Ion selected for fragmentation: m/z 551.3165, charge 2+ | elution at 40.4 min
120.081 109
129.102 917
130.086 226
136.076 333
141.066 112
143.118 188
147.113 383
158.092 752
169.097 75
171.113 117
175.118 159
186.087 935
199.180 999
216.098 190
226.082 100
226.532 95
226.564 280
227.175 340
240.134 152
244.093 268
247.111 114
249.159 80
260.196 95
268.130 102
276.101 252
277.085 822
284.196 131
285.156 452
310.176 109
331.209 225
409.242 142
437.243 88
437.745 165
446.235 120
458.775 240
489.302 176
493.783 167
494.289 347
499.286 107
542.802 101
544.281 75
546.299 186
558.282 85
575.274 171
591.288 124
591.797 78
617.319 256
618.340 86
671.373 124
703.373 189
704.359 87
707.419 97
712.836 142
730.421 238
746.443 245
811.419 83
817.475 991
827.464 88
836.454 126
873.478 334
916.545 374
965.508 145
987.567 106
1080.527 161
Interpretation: NAVAEKTQLK
Estimated probability: 99%
Chemical formula: C47H84N14O16; Monoisotopic mass: 1100.6190 Da; Precursor error: -0.5 ppm; Bond coverage: 7 of 9; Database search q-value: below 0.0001; Source protein: Bacterial nucleoid DNA-binding protein (Ferpe_0009, H9U9H9); Residues: 8-17; Peptide ends: one end was not made by the enzyme; Residues the ladder does not order: E5-K6, T7-Q8
Fragment assignments:
120.081 109 unknown
129.102 917 y1-18
130.086 226 y1-17
136.076 333 unknown
141.066 112 unknown
143.118 188 unknown
147.113 383 y1
158.092 752 a2
169.097 75 unknown
171.113 117 unknown
175.118 159 unknown
186.087 935 b2
199.180 999 unknown
216.098 190 unknown
226.082 100 unknown
226.532 95 unknown
226.564 280 unknown
227.175 340 unknown
240.134 152 unknown
244.093 268 unknown
247.111 114 unknown
249.159 80 unknown
260.196 95 y2
268.130 102 b3-17
276.101 252 unknown
277.085 822 unknown
284.196 131 unknown
285.156 452 b3
310.176 109 unknown
331.209 225 unknown
409.242 142 y7^2
437.243 88 unknown
437.745 165 unknown
446.235 120 unknown
458.775 240 y8^2
489.302 176 y4
493.783 167 unknown
494.289 347 y9^2
499.286 107 unknown
542.802 101 precursor-17^2
544.281 75 unknown
546.299 186 unknown
558.282 85 unknown
575.274 171 unknown
591.288 124 unknown
591.797 78 unknown
617.319 256 unknown
618.340 86 unknown
671.373 124 unknown
703.373 189 unknown
704.359 87 unknown
707.419 97 unknown
712.836 142 unknown
730.421 238 unknown
746.443 245 y6
811.419 83 unknown
817.475 991 y7
827.464 88 unknown
836.454 126 unknown
873.478 334 unknown
916.545 374 y8
965.508 145 unknown
987.567 106 unknown
1080.527 161 unknown

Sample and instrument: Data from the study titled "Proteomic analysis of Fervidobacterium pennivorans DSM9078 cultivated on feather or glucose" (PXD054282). The specimen is from Fervidobacterium pennivorans DSM 9078. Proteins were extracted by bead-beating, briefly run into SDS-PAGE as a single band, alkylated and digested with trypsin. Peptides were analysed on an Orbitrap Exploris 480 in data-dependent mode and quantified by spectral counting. Conditions of this sample: strain: DSM 9078; genome: CP003260. Proteolytic enzyme: trypsin. Which instrument? Orbitrap Exploris 480.